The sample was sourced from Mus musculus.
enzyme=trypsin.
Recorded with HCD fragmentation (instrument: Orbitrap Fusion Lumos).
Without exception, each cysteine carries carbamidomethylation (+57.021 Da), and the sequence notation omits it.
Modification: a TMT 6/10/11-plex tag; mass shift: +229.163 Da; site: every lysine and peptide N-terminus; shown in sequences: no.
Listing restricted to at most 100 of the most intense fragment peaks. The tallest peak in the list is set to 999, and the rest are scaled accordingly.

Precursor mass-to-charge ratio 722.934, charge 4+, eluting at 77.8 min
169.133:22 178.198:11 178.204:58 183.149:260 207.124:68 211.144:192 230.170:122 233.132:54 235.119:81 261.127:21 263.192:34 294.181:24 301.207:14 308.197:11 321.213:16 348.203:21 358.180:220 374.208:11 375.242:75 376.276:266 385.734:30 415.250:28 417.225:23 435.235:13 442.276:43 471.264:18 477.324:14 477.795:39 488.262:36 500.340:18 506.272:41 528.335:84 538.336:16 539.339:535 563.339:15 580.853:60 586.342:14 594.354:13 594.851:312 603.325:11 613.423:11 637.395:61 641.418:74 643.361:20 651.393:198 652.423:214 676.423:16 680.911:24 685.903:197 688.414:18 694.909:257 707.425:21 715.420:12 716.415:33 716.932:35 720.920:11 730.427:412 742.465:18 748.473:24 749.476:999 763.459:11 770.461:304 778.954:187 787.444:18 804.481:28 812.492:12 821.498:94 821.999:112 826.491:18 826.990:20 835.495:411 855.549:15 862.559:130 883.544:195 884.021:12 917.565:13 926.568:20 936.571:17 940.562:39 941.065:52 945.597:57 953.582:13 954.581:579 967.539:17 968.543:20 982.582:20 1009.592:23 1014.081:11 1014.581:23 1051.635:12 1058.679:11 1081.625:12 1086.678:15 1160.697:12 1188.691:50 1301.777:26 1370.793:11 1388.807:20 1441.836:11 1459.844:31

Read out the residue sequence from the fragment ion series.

The neutral mass of the precursor (m/z 722.934, 4+) is 2887.707 Da.

y series, read from the C-terminus, starting from water plus a proton (19.018):
y1 376.276: +357.258 = K(+229.16)
y2 539.339: +163.063 = Y
y3 652.423: +113.084 = L/I
y4 749.476: +97.053 = P
y5 862.559: +113.083 = L/I
y6 1009.592: +147.033 = M(+15.99)
MH+ minus the last y ion: 1879.12 = residues left unassigned

Here is the b series, read from the N-terminus and starting from a proton (1.007):
b1 301.207: +300.200 = A with the terminal +229.16
b2 415.250: +114.043 = N
b3 528.335: +113.085 = L/I
b4 641.418: +113.083 = L/I
b5 770.461: +129.043 = E
b6 883.544: +113.083 = L/I
b7 954.581: +71.037 = A
b8 1051.635: +97.054 = P
b9 1188.691: +137.056 = H
b10 1301.777: +113.086 = L/I
b11 1388.807: +87.030 = S
b12 1459.844: +71.037 = A

Given the precursor mass, the b ion at 1459.844 and the y ion at 1009.592 break bonds that are 420.29 apart: residues left unassigned

Combined: ANLLELAPHLSA<gap 420.29>M(+15.99)LPLYK. These steps give only the mass of each gap. L stands for leucine or isoleucine, which have the same mass.

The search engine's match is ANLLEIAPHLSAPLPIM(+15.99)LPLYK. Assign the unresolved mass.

420.29 = PLPI (calculated 420.274)
Total: 2887.701 Da calculated, 2887.707 Da from the precursor.

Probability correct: 99%
Peak identities: y4 (749.48), b7 (954.58), y2 (539.34), b12²⁺ (730.43), b14²⁺ (835.50), b9²⁺ (594.85), b5 (770.46), y1 (376.28), int. PL-CO (183.15), b11²⁺ (694.91), int. PIM(+15.99) (358.18), y3 (652.42), b10²⁺ (651.39), b11-H2O²⁺ (685.90), b6 (883.54), int. PL (211.14), b13²⁺ (778.95), y5 (862.56), tag ion (230.17), b3 (528.34), int. PH (235.12), y4²⁺ (375.24), b4 (641.42), int. PH-CO (207.12), y6-CH4SO (945.60), int. IM(+15.99)-CO (233.13), b16²⁺+i (941.07), b9 (1188.69), int. PHLSA (506.27), b16²⁺ (940.56), b12 (1459.84), b2 (415.25), b10 (1301.78), b17²⁺+i (1014.58), y6 (1009.59), int. PHL (348.20), int. IM(+15.99) (261.13), b11 (1388.81), b14-NH3²⁺ (826.99), int. LPIM(+15.99) (471.26), a3 (500.34), b14-H2O²⁺ (826.49), a5 (742.47), b7-H2O (936.57), a6 (855.55), b9-NH3²⁺ (586.34), b1 (301.21), int. PHLS (435.24), b8 (1051.64), a9 (1160.70), b15²⁺ (884.02), b17²⁺ (1014.08), y7-CH4SO (1058.68), b12-H2O (1441.84), b11-H2O (1370.79), int. PHLSAP (603.33), a4 (613.42), int. PLP (308.20), int. IM(+15.99)L (374.21)